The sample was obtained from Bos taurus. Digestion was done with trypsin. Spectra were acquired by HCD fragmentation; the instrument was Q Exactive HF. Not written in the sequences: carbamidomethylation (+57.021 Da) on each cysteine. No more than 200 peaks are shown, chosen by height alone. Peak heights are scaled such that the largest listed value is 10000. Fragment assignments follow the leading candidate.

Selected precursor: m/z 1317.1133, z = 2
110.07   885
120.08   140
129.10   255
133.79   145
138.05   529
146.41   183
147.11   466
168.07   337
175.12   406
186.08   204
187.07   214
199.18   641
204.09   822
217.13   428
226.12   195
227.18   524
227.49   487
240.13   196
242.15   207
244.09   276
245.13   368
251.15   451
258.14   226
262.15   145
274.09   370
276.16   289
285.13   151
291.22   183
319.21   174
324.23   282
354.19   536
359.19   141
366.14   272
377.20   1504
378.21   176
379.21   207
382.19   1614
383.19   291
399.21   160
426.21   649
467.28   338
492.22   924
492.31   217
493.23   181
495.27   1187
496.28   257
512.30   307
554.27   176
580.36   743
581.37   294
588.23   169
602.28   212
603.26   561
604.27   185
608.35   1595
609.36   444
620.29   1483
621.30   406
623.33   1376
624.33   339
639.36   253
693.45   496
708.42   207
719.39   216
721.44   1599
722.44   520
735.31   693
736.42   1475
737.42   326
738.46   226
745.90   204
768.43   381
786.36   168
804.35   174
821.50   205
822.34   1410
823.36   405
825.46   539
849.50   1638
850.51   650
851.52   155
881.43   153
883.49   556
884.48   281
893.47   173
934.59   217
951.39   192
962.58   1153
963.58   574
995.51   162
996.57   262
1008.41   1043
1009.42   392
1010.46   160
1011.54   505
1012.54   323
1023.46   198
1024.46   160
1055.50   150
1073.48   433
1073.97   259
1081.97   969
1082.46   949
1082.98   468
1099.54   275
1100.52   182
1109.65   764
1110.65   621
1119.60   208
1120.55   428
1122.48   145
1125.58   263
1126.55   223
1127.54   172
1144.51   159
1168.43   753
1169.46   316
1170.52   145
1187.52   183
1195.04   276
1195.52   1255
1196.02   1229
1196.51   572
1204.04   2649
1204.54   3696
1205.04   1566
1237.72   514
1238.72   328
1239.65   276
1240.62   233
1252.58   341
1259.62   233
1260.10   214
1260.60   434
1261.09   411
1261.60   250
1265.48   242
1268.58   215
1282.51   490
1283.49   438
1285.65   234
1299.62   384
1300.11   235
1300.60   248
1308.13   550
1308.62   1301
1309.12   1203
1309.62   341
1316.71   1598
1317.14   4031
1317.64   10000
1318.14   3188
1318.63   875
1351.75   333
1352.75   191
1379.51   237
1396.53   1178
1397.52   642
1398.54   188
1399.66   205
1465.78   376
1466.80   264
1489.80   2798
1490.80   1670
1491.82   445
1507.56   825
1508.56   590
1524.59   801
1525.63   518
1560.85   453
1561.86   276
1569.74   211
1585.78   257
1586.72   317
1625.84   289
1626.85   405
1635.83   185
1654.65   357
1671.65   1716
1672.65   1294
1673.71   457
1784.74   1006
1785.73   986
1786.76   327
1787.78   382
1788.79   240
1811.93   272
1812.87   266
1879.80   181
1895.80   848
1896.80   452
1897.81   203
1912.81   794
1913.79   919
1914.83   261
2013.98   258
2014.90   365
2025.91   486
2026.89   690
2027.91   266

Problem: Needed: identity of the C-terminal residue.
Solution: Lysine, written K.

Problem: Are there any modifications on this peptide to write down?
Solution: Nope.

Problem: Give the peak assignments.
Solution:
ion	m/z
y1+	147.11
y2+	276.16
y3+	377.20
y4+	492.22
y5+	620.29
y6+	735.31
y7+	822.34
y8+	951.39
y9+	1008.41
y10+	1168.43
y11+	1282.51
y12+	1396.53
y13+	1524.59
y14+	1671.65
y15+	1784.74
y16+	1912.81
y17+	2025.91
y18++	1081.97
y20++	1204.04
b2+	227.18
b3+	324.23
b5+	608.35
b6+	721.44
b7+	849.50
b8+	962.58
b9+	1109.65
b10+	1237.72
b11+	1351.75
b12+	1465.78
b13+	1625.84
b15+	1811.93
b17+	2013.98
y1-H2O+	129.10
y2-H2O+	258.14
y3-H2O+	359.19
y5-H2O+	602.28
y5-NH3+	603.26
y7-H2O+	804.35
y11-NH3+	1265.48
y12-NH3+	1379.51
y13-NH3+	1507.56
y14-NH3+	1654.65
y16-NH3+	1895.80
y18-NH3++	1073.48
y20-H2O++	1195.04
y20-NH3++	1195.52
b20-H2O++	1170.52
a2+	199.18
a5+	580.36
a6+	693.45
a7+	821.50
p-H2O++	1308.13
p-NH3++	1308.62
GE internal	187.07
PF-CO internal	217.13
DQ internal	244.09
PF internal	245.13
HL internal	251.15
FH internal	285.13
HLQ internal	379.21
PFH internal	382.19
LPFH internal	495.27
PFHLQ internal	623.33
PFHLQL internal	736.42
immonium H	110.07
immonium F	120.08
y3+ isotope	378.21
PFH internal isotope	383.19
LPFH internal isotope	496.28
a5+ isotope	581.37
b5+ isotope	609.36
y5+ isotope	621.30
PFHLQ internal isotope	624.33
b6+ isotope	722.44
PFHLQL internal isotope	737.42
b7+ isotope	850.51
b7+ 2nd isotope	851.52
b8+ isotope	963.58
b9+ isotope	1110.65
y20-NH3++ isotope	1196.02
y20++ isotope	1204.54
y20++ 2nd isotope	1205.04
b10+ isotope	1238.72
p-NH3++ isotope	1309.12
p-NH3++ 2nd isotope	1309.62
b11+ isotope	1352.75
b12+ isotope	1466.80
y13-NH3+ isotope	1508.56
b13+ isotope	1626.85
y14+ isotope	1672.65
y15+ isotope	1785.73
y16-NH3+ isotope	1896.80
y16-NH3+ 2nd isotope	1897.81
y16+ isotope	1913.79

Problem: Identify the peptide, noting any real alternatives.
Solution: LLPFHLQLFQNNCGESDQDTEK, probability 99%

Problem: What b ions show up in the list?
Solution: b2, b3, b5, b6, b7, b8, b9, b10, b11, b12, b13, b15 and b17.

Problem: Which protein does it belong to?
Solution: ENDOD1 protein (ENDOD1, A7YY77), residues 257 to 278.

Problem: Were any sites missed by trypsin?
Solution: None present.